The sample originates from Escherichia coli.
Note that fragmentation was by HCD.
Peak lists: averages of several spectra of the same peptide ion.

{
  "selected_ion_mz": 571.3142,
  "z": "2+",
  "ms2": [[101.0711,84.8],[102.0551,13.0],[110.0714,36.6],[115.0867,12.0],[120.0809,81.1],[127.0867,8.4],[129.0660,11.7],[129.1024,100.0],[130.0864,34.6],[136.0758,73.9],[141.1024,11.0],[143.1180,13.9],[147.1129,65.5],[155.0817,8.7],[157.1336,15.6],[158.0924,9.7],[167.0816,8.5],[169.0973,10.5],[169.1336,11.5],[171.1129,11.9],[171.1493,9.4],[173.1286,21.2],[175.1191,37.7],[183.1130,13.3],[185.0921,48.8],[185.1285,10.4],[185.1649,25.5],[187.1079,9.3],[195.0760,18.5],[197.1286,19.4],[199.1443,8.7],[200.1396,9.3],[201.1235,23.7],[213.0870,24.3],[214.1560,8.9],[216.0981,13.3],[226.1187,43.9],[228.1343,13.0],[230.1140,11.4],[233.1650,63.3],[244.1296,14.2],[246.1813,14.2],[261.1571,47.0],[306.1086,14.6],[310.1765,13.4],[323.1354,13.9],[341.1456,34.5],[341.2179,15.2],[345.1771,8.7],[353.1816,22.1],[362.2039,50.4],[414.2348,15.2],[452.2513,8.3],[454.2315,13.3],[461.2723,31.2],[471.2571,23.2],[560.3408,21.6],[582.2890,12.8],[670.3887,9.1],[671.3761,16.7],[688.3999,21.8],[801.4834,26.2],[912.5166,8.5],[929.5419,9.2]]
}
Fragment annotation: 147.1129 y1 +K | 261.1571 y2 +N | 362.2039 y3 +T | 461.2723 y4 +V | 560.3408 y5 +V | 688.3999 y6 +Q | 801.4834 y7 +L | 929.5419 y8 +Q | 213.0870 b2 +DP | 341.1456 b3 +Q | 454.2315 b4 +L | 582.2890 b5 +Q | 129.1024 y1-H2O | 130.0864 y1-NH3 | 244.1296 y2-NH3 | 345.1771 y3-NH3 | 670.3887 y6-H2O | 671.3761 y6-NH3 | 912.5166 y8-NH3 | 195.0760 b2-H2O | 323.1354 b3-H2O | 185.0921 a2 | 341.2179 int LQV | 414.2348 int VVTN | 101.0711 Imm-Q
Sequence: DPQLQVVTNK
ID confidence: 0.99
Other contenders: -
Modified residues: none
Explained intensity: 49%
Organism: Escherichia coli
Order not fixed by the main ion series: D1-P2